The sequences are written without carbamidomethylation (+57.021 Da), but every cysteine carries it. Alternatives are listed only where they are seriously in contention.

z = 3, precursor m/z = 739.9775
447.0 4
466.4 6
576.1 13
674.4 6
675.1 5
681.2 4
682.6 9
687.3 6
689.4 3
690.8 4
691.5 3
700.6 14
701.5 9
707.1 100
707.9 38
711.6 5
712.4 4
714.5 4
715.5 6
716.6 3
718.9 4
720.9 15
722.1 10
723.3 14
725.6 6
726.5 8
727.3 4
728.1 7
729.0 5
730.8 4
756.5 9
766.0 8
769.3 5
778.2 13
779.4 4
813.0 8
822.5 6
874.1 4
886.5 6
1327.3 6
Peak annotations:
- 447.0: y4
- 576.1: y5 +E
- 778.2: y7 +AM
- 725.6: y13^2
- 769.3: y14^2 +S
- 681.2: b6
- 1327.3: b12
- 720.9: b13^2 +L
- 756.5: b14^2 +A
- 886.5: b16^2 +ME
- 779.4: y7+i
Proposed peptide: S(+79.97)PESLSSPAM(+15.99)EDLAMEWGGK
Assignment confidence: 0.65
Not ruled out: SPES(+79.97)LSSPAM(+15.99)EDLAMEWGGK - 0.15; SPESLS(+79.97)SPAM(+15.99)EDLAMEWGGK - 0.05
Source protein: Microtubule-associated protein 1A (Map1a, Q9QYR6); Residues: 1310-1329; Precursor neutral mass: 2216.911 Da

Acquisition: Sample organism: Mus musculus. Recorded for this sample: material: hippocampus; time: 9 months of age; extract: TiO2-enriched phosphopeptides. Proteins were digested with trypsin. Instrument = LTQ Orbitrap Elite; fragmentation = CID. Fragment tolerance: 0.5 m/z.